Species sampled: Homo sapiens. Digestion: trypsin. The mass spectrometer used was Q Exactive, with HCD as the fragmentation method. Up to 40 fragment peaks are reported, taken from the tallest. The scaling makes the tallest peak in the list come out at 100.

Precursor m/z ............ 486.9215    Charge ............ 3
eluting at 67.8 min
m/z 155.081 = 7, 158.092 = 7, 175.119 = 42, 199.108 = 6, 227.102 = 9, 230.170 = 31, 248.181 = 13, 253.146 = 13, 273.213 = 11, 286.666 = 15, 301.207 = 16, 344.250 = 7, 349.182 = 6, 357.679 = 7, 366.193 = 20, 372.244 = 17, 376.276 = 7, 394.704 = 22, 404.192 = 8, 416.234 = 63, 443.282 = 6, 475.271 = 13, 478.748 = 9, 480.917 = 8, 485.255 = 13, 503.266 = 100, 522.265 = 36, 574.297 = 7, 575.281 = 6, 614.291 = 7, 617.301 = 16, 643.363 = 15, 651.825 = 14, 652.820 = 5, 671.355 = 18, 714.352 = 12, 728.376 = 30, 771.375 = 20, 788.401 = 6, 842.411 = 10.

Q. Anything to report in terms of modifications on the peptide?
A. Yes, record a TMT 6/10/11-plex tag on the N-terminus.

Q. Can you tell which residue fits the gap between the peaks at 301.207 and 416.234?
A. The two peaks differ by 115.027; this matches aspartate (D), residue mass 115.027.

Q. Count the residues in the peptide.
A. The peptide is 12 residues long.

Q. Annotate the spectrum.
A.
503.266	b_3
416.234	b_2
175.119	y_1
522.265	y_10²⁺
230.170	whole tag
728.376	b_6
394.704	y_7²⁺
771.375	y_7-NH3
366.193	y_6²⁺
671.355	b_5
617.301	y_5-NH3
301.207	b_1
643.363	a_5
485.255	b_3-H2O
253.146	y_4²⁺
475.271	a_3
714.352	y_6-NH3
273.213	a_1
842.411	y_8-NH3
478.748	y_9²⁺
227.102	PE internal
480.917	precursor-H2O³⁺
357.679	y_6-NH3²⁺
158.092	y_1-NH3
155.081	GP internal
199.108	PE-CO internal
788.401	y_7

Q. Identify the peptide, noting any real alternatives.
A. (+229.16)-ADSPAGPESSRR
Reliability: 0.99

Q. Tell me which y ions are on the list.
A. y1, y4, y6, y7, y9 and y10.